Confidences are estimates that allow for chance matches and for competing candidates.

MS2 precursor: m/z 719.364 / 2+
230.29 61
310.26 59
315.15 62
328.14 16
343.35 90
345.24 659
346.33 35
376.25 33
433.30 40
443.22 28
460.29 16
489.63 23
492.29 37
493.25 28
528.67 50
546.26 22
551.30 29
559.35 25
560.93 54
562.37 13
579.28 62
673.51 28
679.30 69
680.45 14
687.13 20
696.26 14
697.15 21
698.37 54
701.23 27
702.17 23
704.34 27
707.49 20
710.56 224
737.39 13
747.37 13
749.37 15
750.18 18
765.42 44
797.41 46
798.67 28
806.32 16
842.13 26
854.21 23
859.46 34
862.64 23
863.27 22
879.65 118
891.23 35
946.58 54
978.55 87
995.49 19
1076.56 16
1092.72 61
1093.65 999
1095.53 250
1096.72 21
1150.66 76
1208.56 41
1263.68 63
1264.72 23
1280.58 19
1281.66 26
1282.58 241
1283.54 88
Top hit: [TMT6plex]-IC[Methylthio]SWNVDGLR
Match probability: 99%
Other candidates: none
Modifications: a TMT 6/10/11-plex tag on the N-terminus and methylthio (MMTS) blocking on C2; Calculated mass: 1436.7107 Da; Backbone bonds with an ion: 9 of 9; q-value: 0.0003; Source protein: DNA repair nuclease/redox regulator APEX1 (APEX1, P27695); Precursor neutral mass: 1436.713 Da
Annotated peaks:
  345.24 y3
  460.29 y4
  559.35 y5
  673.51 y6
  859.46 y7
  946.58 y8
  1095.53 y9
  343.35 b1
  492.29 b2
  579.28 b3
  765.42 b4
  879.65 b5
  978.55 b6
  1093.65 b7
  1150.66 b8
  1263.68 b9
  443.22 y4-17
  1076.56 b7-17
  551.30 a3
  710.56 parent-18^2+
  1096.72 y9 iso1
  1264.72 b9 iso1

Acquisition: Sample species: Homo sapiens. Recorded for this sample: material: decellularised tumour scaffold; clinical group: myxoid liposarcoma. The proteins underwent trypsin digestion. Precursors were fragmented using CID; instrument: Orbitrap Fusion. Fragment m/z values are accurate only to about 0.5.